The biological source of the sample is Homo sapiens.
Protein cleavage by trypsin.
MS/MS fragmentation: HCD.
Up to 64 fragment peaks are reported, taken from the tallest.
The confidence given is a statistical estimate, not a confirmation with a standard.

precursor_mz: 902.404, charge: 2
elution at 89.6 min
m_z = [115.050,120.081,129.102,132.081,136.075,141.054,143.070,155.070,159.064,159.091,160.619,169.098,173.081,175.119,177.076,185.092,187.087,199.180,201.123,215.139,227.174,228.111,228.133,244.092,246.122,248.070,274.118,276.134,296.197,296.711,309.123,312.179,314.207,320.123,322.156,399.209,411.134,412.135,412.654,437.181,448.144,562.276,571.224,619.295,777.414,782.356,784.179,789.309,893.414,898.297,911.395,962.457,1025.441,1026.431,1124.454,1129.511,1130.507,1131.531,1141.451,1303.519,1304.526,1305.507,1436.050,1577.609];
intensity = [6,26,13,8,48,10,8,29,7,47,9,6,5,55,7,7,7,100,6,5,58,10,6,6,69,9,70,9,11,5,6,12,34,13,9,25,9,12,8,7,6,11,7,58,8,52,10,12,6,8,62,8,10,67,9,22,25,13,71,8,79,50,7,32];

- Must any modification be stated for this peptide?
  Yes: deamidation on N7.

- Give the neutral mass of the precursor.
  1802.793 Da, the result of (m/z minus 1.00728) times 2.

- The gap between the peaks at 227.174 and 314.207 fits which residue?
  The observed gap, 87.033, agrees with the residue mass of serine (S), 87.032.

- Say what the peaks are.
  - y1, 175.119
- y2, 312.179
- y3, 399.209
- y4, 562.276
- y5, 619.295
- y6, 782.356
- y7, 911.395
- y8, 1026.431
- y9, 1141.451
- y9^2, 571.224
- y10, 1304.526
- y12, 1577.609
- y12^2, 789.309
- b2, 227.174
- b3, 314.207
- b7, 893.414
- b3-H2O, 296.197
- a2, 199.180
- internal-IS, 201.123
- internal-SW-CO, 246.122
- internal-SW, 274.118
- internal-SWY, 437.181
- imm(Y), 136.075
- imm(W), 159.091

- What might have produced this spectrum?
  LISWYDN[+0.9840]EYGYSHR
ID confidence: 0.99

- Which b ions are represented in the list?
  b2, b3 and b7.

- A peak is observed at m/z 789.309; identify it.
  What appears at m/z 789.309 is y12^2, namely the last 12 residues (SWYDNEYGYSHR), charge 2+.

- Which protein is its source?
  Glyceraldehyde-3-phosphate dehydrogenase, testis-specific (GAPDHS, O14556), residues 382 to 395.

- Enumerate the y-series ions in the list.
  y1, y2, y3, y4, y5, y6, y7, y8, y9, y10 and y12.